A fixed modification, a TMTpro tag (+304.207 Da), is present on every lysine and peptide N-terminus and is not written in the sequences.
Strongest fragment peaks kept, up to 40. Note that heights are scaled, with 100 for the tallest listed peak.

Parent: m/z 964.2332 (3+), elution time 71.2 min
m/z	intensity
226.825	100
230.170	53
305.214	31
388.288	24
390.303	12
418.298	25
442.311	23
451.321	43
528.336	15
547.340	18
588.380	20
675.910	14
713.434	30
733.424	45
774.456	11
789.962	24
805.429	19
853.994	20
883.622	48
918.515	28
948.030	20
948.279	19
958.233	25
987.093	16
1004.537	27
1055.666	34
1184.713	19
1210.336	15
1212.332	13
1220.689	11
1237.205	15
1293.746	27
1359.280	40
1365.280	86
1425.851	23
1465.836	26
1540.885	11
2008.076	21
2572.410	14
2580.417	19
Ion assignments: [(451.321, "y_1"), (883.622, "y_2"), (442.311, "y_2²⁺"), (1055.666, "y_4"), (528.336, "y_4²⁺"), (1184.713, "y_5"), (1425.851, "y_7"), (713.434, "y_7²⁺"), (1540.885, "y_8"), (987.093, "y_9²⁺"), (1237.205, "y_13²⁺"), (418.298, "b_1"), (547.340, "b_2"), (805.429, "b_4"), (918.515, "b_5"), (675.910, "b_6²⁺"), (1465.836, "b_7"), (733.424, "b_7²⁺"), (789.962, "b_8²⁺"), (853.994, "b_9²⁺"), (2008.076, "b_12"), (1004.537, "b_12²⁺"), (1220.689, "b_13²⁺"), (390.303, "a_1"), (958.233, "parent-H2O³⁺"), (305.214, "tag ion")]
Sequences that fit:
1. LEEEIKDLQEGDKK: firm
Formula: C103[13C]28H220N22[15N]8O40
Calculated mass: 2889.6805 Da
Precursor mass error: -1.0 ppm
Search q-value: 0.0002
Protein: Peptidyl-prolyl cis-trans isomerase (B9G79_16630, A0A1Z3NCB3)
Protein's organism: Bdellovibrio bacteriovorus
Precursor neutral mass: 2889.678 Da

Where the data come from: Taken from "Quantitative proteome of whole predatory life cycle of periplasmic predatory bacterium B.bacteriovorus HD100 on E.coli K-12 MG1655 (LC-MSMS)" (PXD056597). Species: Bdellovibrio bacteriovorus HD100. The sample: strain: HD100 and K-12 MG1655; material: cell pellet; genotype: wild type; medium: Ca/HEPES buffer. The protease here was trypsin. Instrument = Orbitrap Fusion Lumos.